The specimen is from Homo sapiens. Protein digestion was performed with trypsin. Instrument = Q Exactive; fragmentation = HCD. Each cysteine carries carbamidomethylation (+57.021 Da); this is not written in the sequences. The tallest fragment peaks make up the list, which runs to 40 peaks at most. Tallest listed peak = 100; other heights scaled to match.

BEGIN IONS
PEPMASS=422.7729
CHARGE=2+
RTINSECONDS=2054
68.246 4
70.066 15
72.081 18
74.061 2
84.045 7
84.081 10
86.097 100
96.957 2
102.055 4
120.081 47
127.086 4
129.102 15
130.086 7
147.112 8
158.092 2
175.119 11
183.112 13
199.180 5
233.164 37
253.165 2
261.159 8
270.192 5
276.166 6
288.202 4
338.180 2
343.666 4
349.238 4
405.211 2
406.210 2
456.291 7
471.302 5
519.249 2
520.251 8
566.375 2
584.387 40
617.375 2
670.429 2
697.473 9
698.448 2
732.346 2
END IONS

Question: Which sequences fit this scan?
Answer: FIIRPAK
How sure: 90%

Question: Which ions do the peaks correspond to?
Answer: 70.066 is imm P; 84.081 is imm K-NH3; 86.097 is imm L/I; 120.081 is imm F; 129.102 is y1-H2O; 130.086 is y1-NH3; 147.112 is y1; 233.164 is a2; 261.159 is b2; 270.192 is int IR; 349.238 is y6²⁺; 471.302 is y4; 584.387 is y5; 697.473 is y6

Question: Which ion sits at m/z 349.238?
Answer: m/z 349.238: y6²⁺, the last 6 residues (IIRPAK), charge 2+.